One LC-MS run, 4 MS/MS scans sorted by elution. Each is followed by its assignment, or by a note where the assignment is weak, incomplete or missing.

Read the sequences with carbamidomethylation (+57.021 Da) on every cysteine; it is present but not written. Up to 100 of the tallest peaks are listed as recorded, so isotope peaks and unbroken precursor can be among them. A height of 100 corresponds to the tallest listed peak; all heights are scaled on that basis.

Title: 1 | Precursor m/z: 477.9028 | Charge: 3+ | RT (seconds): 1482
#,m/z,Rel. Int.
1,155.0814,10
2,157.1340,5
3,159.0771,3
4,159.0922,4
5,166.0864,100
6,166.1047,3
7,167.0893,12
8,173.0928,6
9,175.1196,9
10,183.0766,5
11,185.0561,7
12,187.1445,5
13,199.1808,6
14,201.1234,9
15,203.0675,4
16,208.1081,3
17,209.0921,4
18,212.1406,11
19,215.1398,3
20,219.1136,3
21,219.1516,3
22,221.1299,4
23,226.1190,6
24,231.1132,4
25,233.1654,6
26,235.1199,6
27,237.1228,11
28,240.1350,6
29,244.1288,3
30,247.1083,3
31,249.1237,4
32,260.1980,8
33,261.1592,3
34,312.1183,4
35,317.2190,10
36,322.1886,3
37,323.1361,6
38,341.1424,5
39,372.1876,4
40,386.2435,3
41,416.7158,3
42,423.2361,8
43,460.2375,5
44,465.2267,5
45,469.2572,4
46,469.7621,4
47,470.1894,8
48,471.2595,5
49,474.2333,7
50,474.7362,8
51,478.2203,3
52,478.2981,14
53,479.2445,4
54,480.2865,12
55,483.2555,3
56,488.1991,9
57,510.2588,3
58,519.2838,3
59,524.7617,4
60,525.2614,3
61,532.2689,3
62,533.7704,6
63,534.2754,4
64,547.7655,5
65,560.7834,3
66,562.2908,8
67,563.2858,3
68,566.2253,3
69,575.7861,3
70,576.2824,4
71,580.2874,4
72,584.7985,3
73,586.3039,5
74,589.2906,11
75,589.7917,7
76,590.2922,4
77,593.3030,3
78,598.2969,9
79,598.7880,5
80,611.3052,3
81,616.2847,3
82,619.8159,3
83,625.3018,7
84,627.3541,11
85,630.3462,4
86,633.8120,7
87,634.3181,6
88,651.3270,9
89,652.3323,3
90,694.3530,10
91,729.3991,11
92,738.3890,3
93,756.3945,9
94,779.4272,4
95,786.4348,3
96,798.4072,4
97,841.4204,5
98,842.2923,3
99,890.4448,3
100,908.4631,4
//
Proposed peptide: no peptide assigned

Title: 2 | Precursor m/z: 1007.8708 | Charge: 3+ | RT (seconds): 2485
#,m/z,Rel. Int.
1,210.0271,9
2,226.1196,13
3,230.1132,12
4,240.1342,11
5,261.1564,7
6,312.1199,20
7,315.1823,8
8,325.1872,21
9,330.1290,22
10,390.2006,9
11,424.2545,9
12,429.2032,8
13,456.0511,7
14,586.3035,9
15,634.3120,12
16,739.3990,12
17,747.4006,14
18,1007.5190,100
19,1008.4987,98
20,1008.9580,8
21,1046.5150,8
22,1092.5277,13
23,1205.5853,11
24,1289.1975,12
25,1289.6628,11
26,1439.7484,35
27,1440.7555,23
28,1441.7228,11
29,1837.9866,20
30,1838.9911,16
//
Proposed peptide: unidentified

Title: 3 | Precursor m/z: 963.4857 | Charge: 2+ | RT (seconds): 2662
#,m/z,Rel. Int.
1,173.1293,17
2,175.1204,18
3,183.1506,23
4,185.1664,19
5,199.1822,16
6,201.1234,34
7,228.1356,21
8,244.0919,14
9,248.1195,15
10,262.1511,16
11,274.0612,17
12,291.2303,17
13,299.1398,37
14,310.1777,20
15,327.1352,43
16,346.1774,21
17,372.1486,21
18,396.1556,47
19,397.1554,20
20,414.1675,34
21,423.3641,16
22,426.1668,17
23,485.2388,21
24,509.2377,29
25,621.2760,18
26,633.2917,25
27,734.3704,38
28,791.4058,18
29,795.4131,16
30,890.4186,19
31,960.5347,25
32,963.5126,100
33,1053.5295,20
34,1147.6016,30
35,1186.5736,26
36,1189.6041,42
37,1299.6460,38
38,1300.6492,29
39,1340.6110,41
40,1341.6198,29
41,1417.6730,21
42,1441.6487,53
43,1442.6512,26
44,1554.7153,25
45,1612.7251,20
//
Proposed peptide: not identified

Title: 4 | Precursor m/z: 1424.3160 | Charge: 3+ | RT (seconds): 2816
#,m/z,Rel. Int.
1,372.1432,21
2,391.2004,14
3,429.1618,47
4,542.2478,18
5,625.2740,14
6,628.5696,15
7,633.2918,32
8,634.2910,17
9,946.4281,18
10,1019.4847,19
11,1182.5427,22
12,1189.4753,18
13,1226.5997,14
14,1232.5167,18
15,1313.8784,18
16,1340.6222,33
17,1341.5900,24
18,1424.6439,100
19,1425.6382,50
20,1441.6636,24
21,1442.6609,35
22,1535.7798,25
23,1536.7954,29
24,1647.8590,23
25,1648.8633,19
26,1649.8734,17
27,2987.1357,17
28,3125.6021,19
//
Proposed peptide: no reliable match

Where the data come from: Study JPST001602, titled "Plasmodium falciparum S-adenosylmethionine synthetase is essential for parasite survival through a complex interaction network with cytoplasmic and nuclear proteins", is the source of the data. Conditions of this sample: organism: Plasmodium falciparum; strain: NF54; extract: streptavidin pull-down of biotinylated proteins; method: nanoLC-MS/MS Orbitrap Exploris 480 DDA positive mode. The proteins underwent trypsin digestion. Fragmented by HCD.